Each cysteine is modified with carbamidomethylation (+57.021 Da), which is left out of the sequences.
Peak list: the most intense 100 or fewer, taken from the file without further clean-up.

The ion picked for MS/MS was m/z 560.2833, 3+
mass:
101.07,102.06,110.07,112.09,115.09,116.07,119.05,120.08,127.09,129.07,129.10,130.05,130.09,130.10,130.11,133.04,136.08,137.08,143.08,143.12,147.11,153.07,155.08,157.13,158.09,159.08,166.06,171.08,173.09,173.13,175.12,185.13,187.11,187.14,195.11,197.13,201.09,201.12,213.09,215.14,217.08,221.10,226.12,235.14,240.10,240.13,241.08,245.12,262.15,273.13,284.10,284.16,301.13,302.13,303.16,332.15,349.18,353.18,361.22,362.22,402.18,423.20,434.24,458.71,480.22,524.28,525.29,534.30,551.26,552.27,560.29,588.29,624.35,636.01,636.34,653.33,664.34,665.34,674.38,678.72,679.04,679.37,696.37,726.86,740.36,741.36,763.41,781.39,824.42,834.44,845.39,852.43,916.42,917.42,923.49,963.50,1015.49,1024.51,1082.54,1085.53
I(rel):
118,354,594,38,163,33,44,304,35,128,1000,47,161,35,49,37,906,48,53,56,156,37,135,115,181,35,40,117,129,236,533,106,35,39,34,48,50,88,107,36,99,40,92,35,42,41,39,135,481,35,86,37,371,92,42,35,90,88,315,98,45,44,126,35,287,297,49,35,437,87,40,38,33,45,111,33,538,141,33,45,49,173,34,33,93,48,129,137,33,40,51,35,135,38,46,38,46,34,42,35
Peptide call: VRM[Oxidation]QGQEAVLAMSSR - 99%
Formula: C67H119N23O23S2; Theoretical neutral mass: 1677.8291 Da; Source protein: Splicing factor 3B subunit 3 (SF3B3, Q15393); Organism: Homo sapiens
Matched peaks:
ion	m/z
immonium Q	101.07
immonium E	102.06
immonium R-NH3	112.09
b2-NH3++	120.08
y1-NH3	158.09
y1	175.12
y2-NH3	245.12
y2	262.15
y3-NH3	332.15
y3	349.18
b7++	423.20
b8++	458.71
y4	480.22
y5	551.26
b5	588.29
y6	664.34
y6 isotope	665.34
y7	763.41
y14-H2O++	781.39
y8	834.44
b7	845.39
b8-CH4SO	852.43
b8	916.42
b8 isotope	917.42
y9	963.50
b9	1015.49

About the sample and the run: Organism: Homo sapiens. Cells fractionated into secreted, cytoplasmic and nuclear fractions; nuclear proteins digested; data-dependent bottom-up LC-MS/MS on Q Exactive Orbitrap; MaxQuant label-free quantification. Digest: trypsin. The method of fragmentation was HCD.